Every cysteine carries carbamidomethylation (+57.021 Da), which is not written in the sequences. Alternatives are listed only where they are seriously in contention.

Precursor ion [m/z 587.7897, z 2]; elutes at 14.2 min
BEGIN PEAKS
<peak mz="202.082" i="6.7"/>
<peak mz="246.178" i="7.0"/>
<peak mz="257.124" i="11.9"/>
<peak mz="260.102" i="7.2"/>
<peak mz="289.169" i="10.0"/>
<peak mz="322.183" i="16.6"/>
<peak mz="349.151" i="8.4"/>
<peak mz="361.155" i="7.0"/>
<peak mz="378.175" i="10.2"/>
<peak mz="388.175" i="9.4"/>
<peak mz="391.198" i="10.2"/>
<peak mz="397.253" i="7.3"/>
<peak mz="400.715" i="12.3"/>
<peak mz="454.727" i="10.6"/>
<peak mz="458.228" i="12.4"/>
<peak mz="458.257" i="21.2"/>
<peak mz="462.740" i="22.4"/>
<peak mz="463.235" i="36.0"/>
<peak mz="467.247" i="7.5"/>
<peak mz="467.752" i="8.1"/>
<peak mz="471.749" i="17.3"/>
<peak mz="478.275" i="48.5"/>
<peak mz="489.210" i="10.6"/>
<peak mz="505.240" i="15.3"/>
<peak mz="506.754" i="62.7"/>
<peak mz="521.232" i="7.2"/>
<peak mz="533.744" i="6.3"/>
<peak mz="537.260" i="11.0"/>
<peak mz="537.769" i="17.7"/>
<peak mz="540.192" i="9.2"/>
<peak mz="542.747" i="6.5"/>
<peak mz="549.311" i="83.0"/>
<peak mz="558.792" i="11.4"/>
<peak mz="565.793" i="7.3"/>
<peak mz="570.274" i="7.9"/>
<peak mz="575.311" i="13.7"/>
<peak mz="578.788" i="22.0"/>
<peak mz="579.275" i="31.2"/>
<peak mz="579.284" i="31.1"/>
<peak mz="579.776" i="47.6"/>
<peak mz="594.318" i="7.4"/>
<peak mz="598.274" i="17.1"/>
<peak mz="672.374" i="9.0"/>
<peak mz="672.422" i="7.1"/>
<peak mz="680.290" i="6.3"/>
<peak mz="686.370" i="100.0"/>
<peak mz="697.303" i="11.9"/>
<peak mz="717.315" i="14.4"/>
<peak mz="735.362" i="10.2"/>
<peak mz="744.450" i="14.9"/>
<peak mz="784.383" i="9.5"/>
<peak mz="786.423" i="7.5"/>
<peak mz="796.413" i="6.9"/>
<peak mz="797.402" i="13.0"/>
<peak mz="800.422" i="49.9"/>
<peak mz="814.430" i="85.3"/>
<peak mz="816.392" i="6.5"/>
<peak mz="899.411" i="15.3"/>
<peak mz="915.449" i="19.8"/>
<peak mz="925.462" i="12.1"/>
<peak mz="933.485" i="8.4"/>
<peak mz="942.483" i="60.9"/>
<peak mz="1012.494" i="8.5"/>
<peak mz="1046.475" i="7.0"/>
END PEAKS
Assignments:
y2 +VK: 246.178
y4 +PD: 458.257
y7 +PND: 784.383
y8 +D: 899.411
y9 +F: 1046.475
b3 +KFD: 391.198
b6 +PND: 717.315
prec-H2O 2+: 578.788
prec-NH3 2+: 579.275
Peptide call: KFDPNDPDVK - 0.90
Formula: C52H79N13O18 | Monoisotopic mass: 1173.5666 Da | Share of listed intensity explained: 11% | Bond coverage: 5 of 9 | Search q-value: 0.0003 | Measured neutral mass: 1173.565 Da | Order not fixed by the main ion series: P4-D6, P7-D8, V9-K10

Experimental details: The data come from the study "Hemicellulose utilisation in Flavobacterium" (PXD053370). Biological source: Flavobacterium sp. F52. Recorded for this sample: strain: DSM2064 (UW101); material: whole cells; medium: minimal A medium with xyloglucan. Protease for the digest: trypsin. The instrument was Orbitrap Fusion.